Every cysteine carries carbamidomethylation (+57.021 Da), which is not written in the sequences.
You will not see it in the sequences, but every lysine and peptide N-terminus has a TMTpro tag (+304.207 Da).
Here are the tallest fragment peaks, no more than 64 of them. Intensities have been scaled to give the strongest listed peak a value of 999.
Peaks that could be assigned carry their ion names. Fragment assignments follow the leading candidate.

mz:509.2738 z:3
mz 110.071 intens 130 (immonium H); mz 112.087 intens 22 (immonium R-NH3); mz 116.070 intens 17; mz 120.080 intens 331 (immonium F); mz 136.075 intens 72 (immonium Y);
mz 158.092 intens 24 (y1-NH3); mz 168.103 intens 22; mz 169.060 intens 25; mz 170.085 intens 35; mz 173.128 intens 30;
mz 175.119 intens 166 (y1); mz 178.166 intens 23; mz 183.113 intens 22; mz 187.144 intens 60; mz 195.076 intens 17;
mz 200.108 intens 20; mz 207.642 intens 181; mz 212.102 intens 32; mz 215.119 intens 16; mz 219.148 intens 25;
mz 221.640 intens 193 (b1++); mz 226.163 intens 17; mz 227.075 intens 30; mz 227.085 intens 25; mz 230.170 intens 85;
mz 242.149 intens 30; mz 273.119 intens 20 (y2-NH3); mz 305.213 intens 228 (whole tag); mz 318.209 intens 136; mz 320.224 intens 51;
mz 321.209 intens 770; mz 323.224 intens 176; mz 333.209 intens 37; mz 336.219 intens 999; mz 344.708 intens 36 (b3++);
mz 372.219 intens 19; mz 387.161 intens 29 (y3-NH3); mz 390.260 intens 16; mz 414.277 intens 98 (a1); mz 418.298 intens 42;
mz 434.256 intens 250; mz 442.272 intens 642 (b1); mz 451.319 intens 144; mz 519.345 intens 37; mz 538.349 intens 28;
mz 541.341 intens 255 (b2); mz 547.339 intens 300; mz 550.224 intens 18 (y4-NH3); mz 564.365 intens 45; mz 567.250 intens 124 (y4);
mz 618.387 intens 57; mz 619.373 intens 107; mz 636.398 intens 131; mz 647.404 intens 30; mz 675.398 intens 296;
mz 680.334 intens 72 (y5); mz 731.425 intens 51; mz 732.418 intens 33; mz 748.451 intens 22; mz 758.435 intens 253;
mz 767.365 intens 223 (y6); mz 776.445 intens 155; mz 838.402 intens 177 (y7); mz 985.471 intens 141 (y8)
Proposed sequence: HVFASLYNDR [very high, 99%]
Modifications: only the fixed ones
Chemical formula: C63[13C]7H105N17[15N]2O19
Monoisotopic mass: 1524.8010 Da
Precursor error: -0.9 ppm
Backbone bonds with an ion: 7 of 9
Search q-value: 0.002
Observed mass: 1524.800 Da
Residues the ladder does not order: Y7-D9

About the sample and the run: Protein digestion was performed with trypsin. The instrument in this experiment was Orbitrap Exploris 480. Note that fragments of known charge are reported as if singly charged.